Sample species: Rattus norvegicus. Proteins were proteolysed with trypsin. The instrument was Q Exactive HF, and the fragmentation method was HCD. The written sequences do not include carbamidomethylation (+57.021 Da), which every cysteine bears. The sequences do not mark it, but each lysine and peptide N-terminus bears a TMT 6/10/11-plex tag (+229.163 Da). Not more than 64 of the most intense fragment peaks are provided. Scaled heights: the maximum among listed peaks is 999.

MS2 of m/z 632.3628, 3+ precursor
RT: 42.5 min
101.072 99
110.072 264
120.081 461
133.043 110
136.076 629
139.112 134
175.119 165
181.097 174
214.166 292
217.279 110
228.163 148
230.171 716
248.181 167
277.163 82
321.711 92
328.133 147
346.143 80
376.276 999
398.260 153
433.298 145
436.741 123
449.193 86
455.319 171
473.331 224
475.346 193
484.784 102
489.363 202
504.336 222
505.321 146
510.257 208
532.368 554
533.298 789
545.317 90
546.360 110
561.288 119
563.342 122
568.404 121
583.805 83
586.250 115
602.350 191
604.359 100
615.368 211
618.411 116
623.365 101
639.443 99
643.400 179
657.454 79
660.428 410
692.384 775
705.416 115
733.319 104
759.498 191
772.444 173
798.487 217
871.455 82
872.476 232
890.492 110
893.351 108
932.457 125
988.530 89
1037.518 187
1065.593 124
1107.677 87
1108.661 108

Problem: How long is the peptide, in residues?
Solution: 13 residues.

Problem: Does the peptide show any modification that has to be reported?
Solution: Yes: oxidation on M7.

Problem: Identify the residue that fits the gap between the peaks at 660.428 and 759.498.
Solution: The interval measures 99.070 and matches valine (V), residue mass 99.068.

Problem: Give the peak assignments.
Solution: 376.28 is y1 | 475.35 is y2 | 532.37 is y3 | 660.43 is y4 | 759.50 is y5 | 602.35 is y9^2 | 563.34 is b3 | 692.38 is b4 | 890.49 is b6 | 1037.52 is b7 | 643.40 is y4-NH3 | 545.32 is y8-NH3^2 | 872.48 is b6-H2O | 328.13 is PTM(+15.99)-H2O internal | 346.14 is PTM(+15.99) internal | 101.07 is immonium Q | 136.08 is immonium Y | 230.17 is cleaved tag

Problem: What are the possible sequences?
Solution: {"YGIEPTM(+15.99)VVQGVK": "99%"}

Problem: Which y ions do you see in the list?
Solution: y1, y2, y3, y4, y5 and y9.

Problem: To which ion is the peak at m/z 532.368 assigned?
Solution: The identity of the m/z 532.368 peak is y3: the last 3 residues (GVK), charge 1+.

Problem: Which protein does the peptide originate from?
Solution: Ubiquitin-like modifier activating enzyme 6 (Uba6, A0ABK0LTY5), residues 1243 to 1255.

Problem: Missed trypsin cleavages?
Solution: Missed cleavages: none.